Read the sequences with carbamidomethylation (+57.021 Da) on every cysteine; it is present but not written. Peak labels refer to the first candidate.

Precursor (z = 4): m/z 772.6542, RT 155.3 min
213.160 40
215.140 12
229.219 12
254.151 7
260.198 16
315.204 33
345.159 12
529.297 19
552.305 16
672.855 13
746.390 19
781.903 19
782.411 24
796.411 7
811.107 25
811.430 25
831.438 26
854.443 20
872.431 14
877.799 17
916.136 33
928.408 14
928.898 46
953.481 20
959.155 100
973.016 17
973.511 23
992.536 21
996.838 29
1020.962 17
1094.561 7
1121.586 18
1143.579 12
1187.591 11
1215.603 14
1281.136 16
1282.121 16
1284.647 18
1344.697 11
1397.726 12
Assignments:
- 213.160: b2
- 315.204: y3
- 529.297: y10++
- 672.855: y13++
- 746.390: y14++
- 781.903: y15++
- 782.411: y15++ isotope
- 811.107: y24+++
- 831.438: y16++
- 877.799: y26+++
- 916.136: y27+++
- 959.155: y28+++
- 973.016: y19++
- 973.511: y19++ isotope
- 996.838: y29+++
- 1143.579: b11
- 1284.647: b25-NH3++
- 1344.697: y13
Best hit: VLEN(deam)AEGARTTPSVVAFTADGERLVGMPAK - very low / VLENAEGARTTPSVVAFTADGERLVGMPAK picked at isotope +1 - very low
Measured neutral mass: 3086.588 Da

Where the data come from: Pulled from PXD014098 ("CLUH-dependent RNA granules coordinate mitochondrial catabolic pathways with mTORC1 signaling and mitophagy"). Sample: Mus musculus. Recorded for this sample: material: primary hepatocytes; genotype: liver-specific Cluh knockout. The protease here was trypsin. Measured on Q Exactive (HCD).